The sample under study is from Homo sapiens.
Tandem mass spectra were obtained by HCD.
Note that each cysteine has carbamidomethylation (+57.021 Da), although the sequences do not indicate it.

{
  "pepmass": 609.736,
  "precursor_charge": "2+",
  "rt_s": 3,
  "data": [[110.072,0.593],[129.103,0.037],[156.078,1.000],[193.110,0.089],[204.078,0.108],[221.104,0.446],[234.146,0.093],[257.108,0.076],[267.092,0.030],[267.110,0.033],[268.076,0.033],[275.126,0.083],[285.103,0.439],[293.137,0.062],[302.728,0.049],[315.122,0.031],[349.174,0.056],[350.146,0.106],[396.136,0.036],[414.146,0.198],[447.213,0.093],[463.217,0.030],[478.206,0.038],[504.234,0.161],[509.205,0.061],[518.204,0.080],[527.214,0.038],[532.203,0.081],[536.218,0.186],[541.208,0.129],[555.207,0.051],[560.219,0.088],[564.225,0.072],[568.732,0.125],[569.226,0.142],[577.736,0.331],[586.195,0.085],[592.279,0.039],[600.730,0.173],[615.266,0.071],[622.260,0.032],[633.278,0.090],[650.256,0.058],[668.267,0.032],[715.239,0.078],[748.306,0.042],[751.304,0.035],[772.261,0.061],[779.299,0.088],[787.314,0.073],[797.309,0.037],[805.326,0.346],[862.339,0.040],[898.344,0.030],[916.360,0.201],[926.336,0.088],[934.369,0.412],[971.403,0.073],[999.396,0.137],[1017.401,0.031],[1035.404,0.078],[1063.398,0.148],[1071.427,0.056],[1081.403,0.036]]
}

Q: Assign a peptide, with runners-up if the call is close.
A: M[Oxidation]HEGDEGPGHH
Estimated confidence: firm

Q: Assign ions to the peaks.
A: 156.078: y1+ | 293.137: y2+ | 447.213: y4+ | 504.234: y5+ | 633.278: y6+ | 748.306: y7+ | 805.326: y8+ | 934.369: y9+ | 1071.427: y10+ | 536.218: y10++ | 285.103: b2+ | 414.146: b3+ | 586.195: b5+ | 715.239: b6+ | 772.261: b7+ | 926.336: b9+ | 1063.398: b10+ | 532.203: b10++ | 275.126: y2-H2O+ | 615.266: y6-H2O+ | 787.314: y8-H2O+ | 916.360: y9-H2O+ | 527.214: y10-H2O++ | 221.104: b2-CH4SO+ | 267.092: b2-H2O+ | 350.146: b3-CH4SO+ | 396.136: b3-H2O+ | 862.339: b9-CH4SO+ | 999.396: b10-CH4SO+ | 257.108: a2+ | 898.344: a9+ | 1035.404: a10+ | 577.736: precursor-CH4SO++ | 600.730: precursor-H2O++ | 267.110: int(HE) | 110.072: H immonium

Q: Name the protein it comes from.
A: Protein S100-A9 (S100A9, P06702), residues 94 to 104.